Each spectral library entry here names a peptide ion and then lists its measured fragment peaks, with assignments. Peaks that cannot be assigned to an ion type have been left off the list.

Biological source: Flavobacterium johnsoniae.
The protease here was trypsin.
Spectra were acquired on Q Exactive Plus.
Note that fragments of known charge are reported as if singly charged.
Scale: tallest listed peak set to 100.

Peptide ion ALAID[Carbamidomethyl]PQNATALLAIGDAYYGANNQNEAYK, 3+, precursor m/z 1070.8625
[
1108.502,"100" (y10)
1236.658,"87" (b12)
1271.559,"50" (y11)
1677.712,"42" (y15)
1123.572,"41" (b11)
1420.774,"40" (b14)
1105.561,"38" (b11-18)
1349.741,"36" (b13)
256.166,"22" (b3)
1434.631,"19" (y12)
357.177,"19" (int(AID[Carbamidomethyl]))
980.443,"15" (y8)
310.176,"13" (y2)
1051.476,"13" (y9)
624.297,"13" (y5)
381.212,"11" (y3)
541.298,"10" (b5)
866.393,"10" (y7)
286.138,"9" (int(ID[Carbamidomethyl]))
244.092,"9" (int(NE))
369.247,"7" (b4)
341.254,"6" (a4)
1091.483,"5" (y10-17)
510.256,"5" (y4)
]
Confidence: 0.90